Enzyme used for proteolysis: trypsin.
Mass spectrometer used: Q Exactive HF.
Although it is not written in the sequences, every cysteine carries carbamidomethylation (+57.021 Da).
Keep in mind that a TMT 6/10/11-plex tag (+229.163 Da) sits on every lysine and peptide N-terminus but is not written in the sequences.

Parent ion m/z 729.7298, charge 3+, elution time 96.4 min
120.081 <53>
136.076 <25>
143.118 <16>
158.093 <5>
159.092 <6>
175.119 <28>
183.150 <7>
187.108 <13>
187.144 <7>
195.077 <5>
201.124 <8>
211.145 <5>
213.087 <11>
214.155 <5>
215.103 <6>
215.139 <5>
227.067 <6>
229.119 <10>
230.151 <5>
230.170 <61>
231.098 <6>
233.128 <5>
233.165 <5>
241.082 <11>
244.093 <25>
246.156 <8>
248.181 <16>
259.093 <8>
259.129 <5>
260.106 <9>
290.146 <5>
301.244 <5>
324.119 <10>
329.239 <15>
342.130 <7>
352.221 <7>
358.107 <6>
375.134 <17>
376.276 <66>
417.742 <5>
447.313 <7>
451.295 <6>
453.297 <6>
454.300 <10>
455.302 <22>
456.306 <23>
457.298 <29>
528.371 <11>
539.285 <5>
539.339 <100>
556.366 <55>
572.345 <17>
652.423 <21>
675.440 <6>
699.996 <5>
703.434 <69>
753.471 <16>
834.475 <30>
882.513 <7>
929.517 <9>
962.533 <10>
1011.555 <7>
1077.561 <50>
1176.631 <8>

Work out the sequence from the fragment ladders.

Since the precursor at m/z 729.7298 has charge 3+, its neutral mass is 2186.168 Da.

From a start of water plus a proton (19.018), the y ions read from the C-terminal end:
y1 376.276: +357.258 = K(+229.16)
y2 539.339: +163.063 = Y
y3 652.423: +113.084 = L/I
y4 753.471: +101.048 = T
y5 882.513: +129.042 = E
y6 1011.555: +129.042 = E
Delta (MH+ - last y): 1175.62 = an unread stretch

b series | from N-terminus | start H+ (1.007):
b1 329.239: +328.232 = V with the terminal +229.16
b2 457.298: +128.059 = Q
b3 556.366: +99.068 = V
b4 703.434: +147.068 = F
b5 834.475: +131.041 = M
b6 962.533: +128.058 = Q
b7 1077.561: +115.028 = D
b8 1176.631: +99.070 = V

Answer: the peptide is VQVFMQDVEETLYK, with calculated mass 2186.170 Da. The masses do not tell L from I, so that choice is not read from the ladders.

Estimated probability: 0.99
Annotated peaks: 376.276 [y1], 539.339 [y2], 652.423 [y3], 753.471 [y4], 882.513 [y5], 1011.555 [y6], 329.239 [b1], 457.298 [b2], 556.366 [b3], 703.434 [b4], 834.475 [b5], 962.533 [b6], 1077.561 [b7], 1176.631 [b8], 301.244 [a1], 528.371 [a3], 675.440 [a4], 187.108 [int. DV-28], 187.144 [int. TL-28], 201.124 [int. VE-28], 213.087 [int. ET-18], 215.103 [int. DV], 215.139 [int. TL], 229.119 [int. VE], 231.098 [int. ET], 241.082 [int. EE-18], 244.093 [int. QD], 259.093 [int. EE], 260.106 [int. MQ], 375.134 [int. MQD], 120.081 [immonium F], 136.076 [immonium Y], 230.170 [whole tag]